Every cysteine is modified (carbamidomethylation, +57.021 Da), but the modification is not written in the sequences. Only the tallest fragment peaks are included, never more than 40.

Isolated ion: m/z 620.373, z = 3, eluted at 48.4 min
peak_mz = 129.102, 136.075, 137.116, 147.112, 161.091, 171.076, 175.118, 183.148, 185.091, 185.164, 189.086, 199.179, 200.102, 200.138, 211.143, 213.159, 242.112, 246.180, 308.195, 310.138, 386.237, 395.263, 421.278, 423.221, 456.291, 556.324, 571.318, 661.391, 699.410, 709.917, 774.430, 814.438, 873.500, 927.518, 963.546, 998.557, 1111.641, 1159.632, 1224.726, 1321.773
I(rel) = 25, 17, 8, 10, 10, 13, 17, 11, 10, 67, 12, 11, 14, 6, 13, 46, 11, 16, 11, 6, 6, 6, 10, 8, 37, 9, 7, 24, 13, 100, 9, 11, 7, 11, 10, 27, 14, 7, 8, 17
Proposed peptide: VLLDPPLIALDKDAPLR
Confidence: firm, 99%
Close rivals: none in contention
Formula: C86H147N21O24 | Theoretical neutral mass: 1858.0928 Da | Matched intensity: 70% | Source protein: Calsyntenin-1 (CLSTN1, O94985) | Location: 53-69 | Protein's organism: Homo sapiens | Precursor neutral mass: 1858.097 Da | Residues whose order the peaks leave open: V1-L2, L3-D4, A14-L16
Matched peaks:
175.118  y1
183.148  int(PL-CO)
185.164  a2
211.143  int(PL)
213.159  b2
308.195  int(PPL)
310.138  int(DPP)
395.263  int(PLIA)
421.278  int(PPLI)
423.221  int(LDPP)
456.291  y4
556.324  y10²⁺
571.318  y5
661.391  y12²⁺
699.410  y6
709.917  y13²⁺
814.438  y7
927.518  y8
998.557  y9
1111.641  y10
1224.726  y11
1321.773  y12

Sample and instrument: The specimen is from Homo sapiens. Experimental condition: strain: MDA-MB-231; material: conditioned medium (secretome); method: SILAC, Q Exactive. Tandem mass spectra were obtained by HCD.